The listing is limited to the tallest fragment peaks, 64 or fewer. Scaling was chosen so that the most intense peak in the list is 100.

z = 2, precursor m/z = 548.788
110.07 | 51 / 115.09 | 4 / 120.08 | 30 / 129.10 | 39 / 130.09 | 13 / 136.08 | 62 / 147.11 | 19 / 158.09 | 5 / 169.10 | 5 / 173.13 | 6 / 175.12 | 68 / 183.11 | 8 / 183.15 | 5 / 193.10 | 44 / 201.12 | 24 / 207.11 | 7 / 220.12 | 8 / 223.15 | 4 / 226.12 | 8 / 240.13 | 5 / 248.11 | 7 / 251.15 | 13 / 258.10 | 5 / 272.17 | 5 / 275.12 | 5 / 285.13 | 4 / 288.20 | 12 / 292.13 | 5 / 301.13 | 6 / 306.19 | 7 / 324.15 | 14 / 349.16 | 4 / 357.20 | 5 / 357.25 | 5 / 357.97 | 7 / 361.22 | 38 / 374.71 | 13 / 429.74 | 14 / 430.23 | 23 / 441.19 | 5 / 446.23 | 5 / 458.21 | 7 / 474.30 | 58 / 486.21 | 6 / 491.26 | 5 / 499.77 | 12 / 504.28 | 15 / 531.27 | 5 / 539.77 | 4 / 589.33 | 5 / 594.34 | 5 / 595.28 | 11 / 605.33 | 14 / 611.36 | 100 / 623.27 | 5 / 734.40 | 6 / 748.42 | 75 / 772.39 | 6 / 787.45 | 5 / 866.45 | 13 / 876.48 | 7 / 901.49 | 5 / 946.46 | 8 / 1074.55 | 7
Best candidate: GYQHHLSVR [0.99]
Theoretical neutral mass: 1095.5574 Da
Intensity explained: 67%
Bonds covered: 6 of 8
Protein: Ceroid-lipofuscinosis neuronal protein 6 (CLN6, Q9NWW5)
Location: 141-149
Species: Homo sapiens
Neutral mass: 1095.561 Da
Peak annotations:
175.12 y1
361.22 y3
474.30 y4
611.36 y5
306.19 y5++
748.42 y6
374.71 y6++
876.48 y7
349.16 b3
486.21 b4
623.27 b5
158.09 y1-NH3
594.34 y5-NH3
429.74 y7-H2O++
430.23 y7-NH3++
193.10 a2
458.21 a4
595.28 a5
173.13 int LS-CO
183.11 int LS-H2O
201.12 int LS
223.15 int HL-CO
251.15 int HL
275.12 int HH
292.13 int YQ
110.07 imm H
136.08 imm Y

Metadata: Biological source: Homo sapiens. Spectra were acquired by HCD fragmentation.